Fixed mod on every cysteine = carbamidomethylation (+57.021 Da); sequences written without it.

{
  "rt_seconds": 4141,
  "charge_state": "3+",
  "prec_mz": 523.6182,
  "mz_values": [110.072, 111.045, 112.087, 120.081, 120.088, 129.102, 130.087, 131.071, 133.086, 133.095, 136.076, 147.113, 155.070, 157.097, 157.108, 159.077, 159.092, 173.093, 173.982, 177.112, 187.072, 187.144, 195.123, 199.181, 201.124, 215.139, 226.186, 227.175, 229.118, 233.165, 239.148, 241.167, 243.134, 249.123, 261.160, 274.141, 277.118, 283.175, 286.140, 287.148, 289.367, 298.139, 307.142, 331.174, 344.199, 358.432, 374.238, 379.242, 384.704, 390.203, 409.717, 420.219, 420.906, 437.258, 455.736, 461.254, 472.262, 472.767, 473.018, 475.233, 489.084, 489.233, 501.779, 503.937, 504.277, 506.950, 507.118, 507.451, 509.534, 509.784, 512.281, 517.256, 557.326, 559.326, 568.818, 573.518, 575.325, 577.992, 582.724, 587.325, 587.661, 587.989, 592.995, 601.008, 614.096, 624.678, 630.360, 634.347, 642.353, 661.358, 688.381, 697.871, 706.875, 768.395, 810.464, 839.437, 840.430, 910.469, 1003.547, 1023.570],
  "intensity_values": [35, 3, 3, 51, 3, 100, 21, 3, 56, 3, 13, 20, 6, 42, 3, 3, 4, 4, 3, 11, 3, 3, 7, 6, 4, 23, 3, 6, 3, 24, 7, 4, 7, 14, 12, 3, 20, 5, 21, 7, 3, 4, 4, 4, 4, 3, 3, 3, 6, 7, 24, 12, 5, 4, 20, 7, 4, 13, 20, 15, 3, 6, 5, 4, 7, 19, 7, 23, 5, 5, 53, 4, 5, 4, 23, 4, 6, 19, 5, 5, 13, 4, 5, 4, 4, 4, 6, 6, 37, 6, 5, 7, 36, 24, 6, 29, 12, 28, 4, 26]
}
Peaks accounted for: {"147.11": "y1", "307.14": "y2", "475.23": "y4", "768.40": "y6", "384.70": "y6(2+)", "839.44": "y7", "420.22": "y7(2+)", "910.47": "y8", "455.74": "y8(2+)", "1023.57": "y9", "512.28": "y9(2+)", "568.82": "y10(2+)", "642.35": "y11(2+)", "706.88": "y12(2+)", "157.10": "b1", "286.14": "b2", "130.09": "y1-NH3", "697.87": "y12-H2O(2+)", "587.33": "b10-H2O(2+)", "129.10": "a1", "199.18": "int(IL-CO)", "227.18": "int(IL)", "233.17": "int(FI-CO)", "249.12": "int(EF-CO)", "261.16": "int(FI)", "277.12": "int(EF)", "390.20": "int(EFI)", "110.07": "H immonium", "112.09": "R-NH3 immonium", "120.08": "F immonium"}
Proposed peptides:
- [Carbamyl]-LEFILAAHRPACK (0.99)
Modifications: carbamylation on the N-terminus
Precursor error: +2.2 ppm
Protein match: Protein c-Fos (FOS, P01100)
Observed mass: 1567.833 Da
Order taken from the database: H8-R9, P10-A11

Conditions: The sample comes from Homo sapiens. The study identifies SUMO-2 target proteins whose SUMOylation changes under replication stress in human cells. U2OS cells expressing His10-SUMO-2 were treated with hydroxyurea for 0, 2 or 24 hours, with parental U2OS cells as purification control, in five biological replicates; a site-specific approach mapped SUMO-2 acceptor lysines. Sample conditions: strain: U2OS; treatment: hydroxyurea; time: 24 h; extract: His10-SUMO-2 conjugate purification (denaturing). Proteins were proteolysed with trypsin. These are HCD spectra.